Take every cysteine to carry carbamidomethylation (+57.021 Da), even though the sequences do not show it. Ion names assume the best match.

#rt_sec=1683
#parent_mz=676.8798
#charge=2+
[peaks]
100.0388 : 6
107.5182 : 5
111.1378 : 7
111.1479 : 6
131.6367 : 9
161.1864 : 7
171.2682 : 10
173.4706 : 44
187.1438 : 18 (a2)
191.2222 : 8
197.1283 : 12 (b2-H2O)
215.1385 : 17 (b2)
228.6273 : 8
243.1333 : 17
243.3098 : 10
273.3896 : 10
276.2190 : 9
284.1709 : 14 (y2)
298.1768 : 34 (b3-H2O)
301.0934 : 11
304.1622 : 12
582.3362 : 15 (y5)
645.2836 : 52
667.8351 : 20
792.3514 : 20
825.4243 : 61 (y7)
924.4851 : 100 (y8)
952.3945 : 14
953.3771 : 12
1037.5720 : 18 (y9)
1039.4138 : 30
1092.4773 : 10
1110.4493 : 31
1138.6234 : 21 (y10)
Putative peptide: LTTIVNEANIHK
How sure: high
Other possibilities: none close
PTMs: none; Precursor error: -0.7 ppm; Cleavages seen: 6 of 11; From protein: Elongation factor 3 (tef3, B6K119); Residues: 396-407; Observed mass: 1351.745 Da; Cleavage: one end was not made by the enzyme

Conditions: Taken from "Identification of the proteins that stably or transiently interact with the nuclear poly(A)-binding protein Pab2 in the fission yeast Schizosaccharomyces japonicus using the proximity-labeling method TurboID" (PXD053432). The sample was taken from Schizosaccharomyces japonicus. The sample: material: vegetative cells; genotype: Pab2-TurboID fusion; treatment: bait: Pab2-TurboID proximity labeling; extract: streptavidin enrichment of biotinylated proteins. Proteins were cut into peptides with trypsin. The instrument in this experiment was Orbitrap Fusion; ions were fragmented by HCD.